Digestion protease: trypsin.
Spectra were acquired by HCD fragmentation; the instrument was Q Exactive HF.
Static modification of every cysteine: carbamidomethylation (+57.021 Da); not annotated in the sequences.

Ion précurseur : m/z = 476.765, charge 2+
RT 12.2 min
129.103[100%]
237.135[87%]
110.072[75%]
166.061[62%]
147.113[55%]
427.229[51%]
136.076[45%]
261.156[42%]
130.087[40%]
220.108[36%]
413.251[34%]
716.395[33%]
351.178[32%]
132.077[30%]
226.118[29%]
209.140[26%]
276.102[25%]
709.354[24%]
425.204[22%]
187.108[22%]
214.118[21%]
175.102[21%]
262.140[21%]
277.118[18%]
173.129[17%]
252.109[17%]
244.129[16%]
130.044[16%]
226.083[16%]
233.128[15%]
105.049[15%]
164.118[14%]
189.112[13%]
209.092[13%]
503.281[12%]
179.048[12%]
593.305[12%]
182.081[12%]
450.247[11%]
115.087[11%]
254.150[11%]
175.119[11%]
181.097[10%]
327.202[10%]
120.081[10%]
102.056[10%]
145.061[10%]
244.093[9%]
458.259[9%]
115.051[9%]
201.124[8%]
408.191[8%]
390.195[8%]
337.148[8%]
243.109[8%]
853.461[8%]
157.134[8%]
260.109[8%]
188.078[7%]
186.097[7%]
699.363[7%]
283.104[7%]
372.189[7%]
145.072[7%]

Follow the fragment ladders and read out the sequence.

Since the precursor at m/z 476.765 has charge 2+, its neutral mass is 951.515 Da.

y-ion ladder, read starting at the C-terminus, from H2O plus a proton (19.018):
y1 147.113: +128.095 = K
y2 261.156: +114.043 = N
y3 390.195: +129.039 = E
y4 503.281: +113.086 = L/I
y6 716.395: +213.114 = a gap consistent with G + R, or N + V
y7 853.461: +137.066 = H
MH+ - last y ion: 99.06 = V

Reading the b ions from the N-terminus, with a proton (1.007) as the start:
b2 237.135: +236.128 = a gap consistent with H + V
b3 351.178: +114.043 = N
b4 450.247: +99.069 = V

For the matched peptide, VHNVLENK, the calculated mass is 951.514 Da. Note that the steps do not separate L from I.

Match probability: 99%
Explained peaks: 102.056 -> imm. E; 110.072 -> imm. H; 129.103 -> y1-H2O; 130.087 -> y1-NH3; 147.113 -> y1; 209.140 -> a2; 237.135 -> b2; 244.129 -> y2-NH3; 261.156 -> y2; 327.202 -> internal NVL; 351.178 -> b3; 372.189 -> y3-H2O; 390.195 -> y3; 427.229 -> y7 2+; 450.247 -> b4; 503.281 -> y4; 699.363 -> y6-NH3; 716.395 -> y6; 853.461 -> y7